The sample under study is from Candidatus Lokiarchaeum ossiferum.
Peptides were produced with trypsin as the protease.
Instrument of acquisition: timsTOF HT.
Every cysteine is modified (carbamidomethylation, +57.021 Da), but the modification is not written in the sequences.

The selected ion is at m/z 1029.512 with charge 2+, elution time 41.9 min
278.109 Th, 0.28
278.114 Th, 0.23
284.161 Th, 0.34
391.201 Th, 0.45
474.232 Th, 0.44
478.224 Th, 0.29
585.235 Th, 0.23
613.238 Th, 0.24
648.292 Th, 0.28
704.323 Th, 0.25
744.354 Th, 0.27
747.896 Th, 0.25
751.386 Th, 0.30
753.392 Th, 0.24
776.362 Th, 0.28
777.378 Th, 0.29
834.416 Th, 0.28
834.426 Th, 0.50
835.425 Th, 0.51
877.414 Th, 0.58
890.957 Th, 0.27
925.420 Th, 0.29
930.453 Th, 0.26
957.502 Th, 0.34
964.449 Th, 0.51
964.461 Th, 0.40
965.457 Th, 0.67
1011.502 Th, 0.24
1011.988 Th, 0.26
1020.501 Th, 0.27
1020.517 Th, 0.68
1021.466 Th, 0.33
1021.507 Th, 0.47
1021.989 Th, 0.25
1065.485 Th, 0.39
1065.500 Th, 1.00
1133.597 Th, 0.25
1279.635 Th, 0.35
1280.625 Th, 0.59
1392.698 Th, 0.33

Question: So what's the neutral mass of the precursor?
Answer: 2057.009 Da, the result of (m/z minus 1.00728) times 2.

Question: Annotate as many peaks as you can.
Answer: 1065.500 is y9, 877.414 is y7, 964.449 is y8, 391.201 is b3, 1279.635 is y11, 1392.698 is y12, 478.224 is b4, 834.416 is y15^2, 648.292 is b6-H2O, 776.362 is y6, 1020.501 is prec-H2O^2, 890.957 is y16^2, 278.114 is b2

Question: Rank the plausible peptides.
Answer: YNLSSTLTLTSTQYNSHK
Posterior probability: 0.99

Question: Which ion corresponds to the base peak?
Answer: That peak, m/z 1065.500, is y9: the last 9 residues (TSTQYNSHK), charge 1+.

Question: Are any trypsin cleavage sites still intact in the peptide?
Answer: None present.

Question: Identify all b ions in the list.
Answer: b2, b3 and b4.

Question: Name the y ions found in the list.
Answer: y6, y7, y8, y9, y11, y12, y15 and y16.